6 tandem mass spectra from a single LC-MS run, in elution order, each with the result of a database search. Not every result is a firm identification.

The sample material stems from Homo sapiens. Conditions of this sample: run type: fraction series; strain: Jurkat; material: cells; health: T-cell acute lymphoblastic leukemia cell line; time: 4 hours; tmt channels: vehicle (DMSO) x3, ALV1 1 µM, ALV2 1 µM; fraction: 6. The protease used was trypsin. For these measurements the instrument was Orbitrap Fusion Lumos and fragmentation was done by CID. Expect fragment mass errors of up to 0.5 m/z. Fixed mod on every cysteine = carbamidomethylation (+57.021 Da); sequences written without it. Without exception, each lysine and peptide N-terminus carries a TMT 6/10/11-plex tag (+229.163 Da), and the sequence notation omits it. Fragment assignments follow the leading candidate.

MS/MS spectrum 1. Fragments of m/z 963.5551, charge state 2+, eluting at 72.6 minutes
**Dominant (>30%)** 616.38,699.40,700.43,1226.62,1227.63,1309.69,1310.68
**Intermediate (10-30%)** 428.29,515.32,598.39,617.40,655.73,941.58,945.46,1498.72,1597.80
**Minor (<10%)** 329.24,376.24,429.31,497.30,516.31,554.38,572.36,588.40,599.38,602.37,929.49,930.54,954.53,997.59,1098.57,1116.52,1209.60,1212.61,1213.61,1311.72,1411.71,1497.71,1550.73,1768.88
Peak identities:
- y1 +K, 376.24
- y3 +PE, 602.37
- y4 +P, 699.40
- y6 +TE, 929.49
- y9 +PSV, 1212.61
- y10 +P, 1309.69
- y10++, 655.73
- y12 +ST, 1497.71
- b1 +V, 329.24
- b2 +V, 428.29
- b3 +S, 515.32
- b4 +T, 616.38
- b10, 1226.62
- y8-NH3, 1098.57
- b3-H2O, 497.30
- b4-H2O, 598.39
- b10-NH3, 1209.60
- a4, 588.40
- b2 iso1, 429.31
- b3 iso1, 516.31
- b4 iso1, 617.40
Potential peptides:
* VVSTPPSVTEPPEK isolated at M+1 (very high, 99%)
Modified residues: only the fixed ones | Calculated mass: 1924.0923 Da | Organism: Homo sapiens | Observed mass: 1925.096 Da (M+1 peak)

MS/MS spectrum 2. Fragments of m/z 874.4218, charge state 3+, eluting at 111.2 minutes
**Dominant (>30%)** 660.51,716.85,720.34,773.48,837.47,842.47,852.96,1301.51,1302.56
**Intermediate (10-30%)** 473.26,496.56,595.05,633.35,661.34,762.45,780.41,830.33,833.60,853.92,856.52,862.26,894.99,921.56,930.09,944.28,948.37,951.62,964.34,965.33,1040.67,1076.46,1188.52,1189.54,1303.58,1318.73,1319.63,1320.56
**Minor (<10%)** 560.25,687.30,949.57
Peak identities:
- y2 +PK, 473.26
- y3 +C, 633.35
- y4 +E, 762.45
- y5 +W, 948.37
- y8 +PNC, 1319.63
- y8++, 660.51
- y9++ +L, 716.85
- b9, 1188.52
- b9++, 595.05
- b10 +L, 1301.51
- b14++, 930.09
- b9 iso1, 1189.54
- b10 iso1, 1302.56
Potential peptides:
* ESEGVVNDELPNCWECPK isolated at M+1 (high, 90%)
Modified residues: only the fixed ones | Calculated mass: 2619.2351 Da | Organism: Homo sapiens | Observed mass: 2620.244 Da (M+1 peak)

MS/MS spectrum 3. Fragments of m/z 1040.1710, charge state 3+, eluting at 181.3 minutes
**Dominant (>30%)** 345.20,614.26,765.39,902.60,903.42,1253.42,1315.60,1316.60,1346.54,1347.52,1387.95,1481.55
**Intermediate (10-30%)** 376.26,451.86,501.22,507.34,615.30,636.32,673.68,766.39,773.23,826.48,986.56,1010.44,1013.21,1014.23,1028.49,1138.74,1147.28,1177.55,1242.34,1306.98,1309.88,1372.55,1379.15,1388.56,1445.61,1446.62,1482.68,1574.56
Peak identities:
- y1 +K, 376.26
- y2 +M, 507.34
- y3 +E, 636.32
- y4 +E, 765.39
- y5++ +H, 451.86
- y9, 1346.54
- y10 +V, 1445.61
- y11++ +V, 773.23
- y16++, 1010.44
- y18++ +CL, 1147.28
- y20++ +PD, 1253.42
- y21++ +L, 1309.88
- y23++ +GV, 1387.95
- b1 +N[Deamidated], 345.20
- b3 +GV, 501.22
- b4 +L, 614.26
- b6 +PD, 826.48
- b7 +C, 986.56
- b10 +LTD, 1315.60
- b11 +G, 1372.55
- b13 +SD, 1574.56
- b20++, 1177.55
- b21++ +E, 1242.34
- b22++ +E, 1306.98
- y14++ or y5, 902.60
- b4 iso1, 615.30
- y4 iso1, 766.39
- b10 iso1, 1316.60
- y9 iso1, 1347.52
- y10 iso1, 1446.62
Potential peptides:
* N[Deamidated]GVLPDCLTDGSDVVSDLEHEEMK (high, 95%)
Modified residues: deamidation on N1 | Calculated mass: 3117.4888 Da | Organism: Homo sapiens | Observed mass: 3117.491 Da

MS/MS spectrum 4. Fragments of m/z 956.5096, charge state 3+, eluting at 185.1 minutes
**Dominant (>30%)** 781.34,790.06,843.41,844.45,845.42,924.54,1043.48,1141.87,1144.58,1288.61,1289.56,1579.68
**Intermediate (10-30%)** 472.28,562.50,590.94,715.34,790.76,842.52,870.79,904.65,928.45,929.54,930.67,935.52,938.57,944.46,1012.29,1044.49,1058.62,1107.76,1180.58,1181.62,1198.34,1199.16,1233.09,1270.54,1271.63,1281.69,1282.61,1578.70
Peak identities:
- y8, 842.52
- y9 +S, 929.54
- y10 +N, 1043.48
- y11 +H, 1180.58
- y11++, 590.94
- y12 +T, 1281.69
- y15 +PSL, 1578.70
- y15++, 790.06
- y19++, 1012.29
- b4, 715.34
- b5 +E, 844.45
- b7 +LT, 1058.62
- b9 +TE, 1288.61
- b19++, 1141.87
- b9-H2O, 1270.54
- b9-NH3, 1271.63
- y4 or b2, 472.28
- y22++ or b20++, 1198.34
- b21-NH3++ or b21-H2O++, 1233.09
- b5 iso1, 845.42
- y9 iso1, 930.67
- y12 iso1, 1282.61
Potential peptides:
* IEGWELTTEPSLTHNSSGLLSPLR isolated at M+1 (very high, 99%)
Modified residues: only the fixed ones | Calculated mass: 2865.5075 Da | Organism: Homo sapiens | Observed mass: 2866.507 Da (M+1 peak)

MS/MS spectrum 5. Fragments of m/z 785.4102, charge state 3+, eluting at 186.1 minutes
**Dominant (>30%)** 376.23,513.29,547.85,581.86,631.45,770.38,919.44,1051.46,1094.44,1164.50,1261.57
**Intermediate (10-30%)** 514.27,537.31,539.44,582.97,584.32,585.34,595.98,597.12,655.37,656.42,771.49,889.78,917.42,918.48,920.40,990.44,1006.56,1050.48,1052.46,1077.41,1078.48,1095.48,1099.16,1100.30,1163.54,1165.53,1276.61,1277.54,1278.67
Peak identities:
- y1 +K, 376.23
- y2 +H, 513.29
- y3 +A, 584.32
- y4 +A, 655.37
- y5 +D, 770.38
- y6 +F, 917.42
- y7 +C, 1077.41
- y7++, 539.44
- y8++ +I, 595.98
- b7, 919.44
- b8 +M, 1050.48
- b9 +I, 1163.54
- b10 +I, 1276.61
- y2 iso1, 514.27
- y5 iso1, 771.49
- b7 iso1, 920.40
Potential peptides:
* LGMTASEMIICFDAAHK isolated at M+1 (very high, 99%)
Modified residues: only the fixed ones | Calculated mass: 2352.2046 Da | Organism: Homo sapiens | Observed mass: 2353.209 Da (M+1 peak)

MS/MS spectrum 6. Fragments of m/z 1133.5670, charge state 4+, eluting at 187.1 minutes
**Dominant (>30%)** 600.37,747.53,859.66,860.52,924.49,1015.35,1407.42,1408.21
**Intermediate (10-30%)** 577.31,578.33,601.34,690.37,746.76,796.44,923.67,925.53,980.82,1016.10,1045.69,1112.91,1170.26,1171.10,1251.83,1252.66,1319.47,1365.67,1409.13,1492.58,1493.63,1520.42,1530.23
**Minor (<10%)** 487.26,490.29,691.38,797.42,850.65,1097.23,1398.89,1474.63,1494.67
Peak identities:
- y2 +NK, 490.29
- y3 +S, 577.31
- y4 +L, 690.37
- y11, 1492.58
- y11++, 746.76
- y13++ +PQ, 859.66
- y14++ +Q, 923.67
- y18++, 1170.26
- y19++ +Y, 1251.83
- b2 +QE, 487.26
- b3 +I, 600.37
- b5 +PV, 796.44
- b6 +Q, 924.49
- b22++, 1407.42
- y11-H2O, 1474.63
- y3 iso1, 578.33
- b3 iso1, 601.34
- y4 iso1, 691.38
- b5 iso1, 797.42
- b6 iso1, 925.53
- y11 iso1, 1493.63
Potential peptides:
* QEIPVQPTTSYSIQNLYSYENQPQPSDECTLLSNK isolated at M+1 (moderate, 80%)
Observed mass: 4530.239 Da (M+1 peak)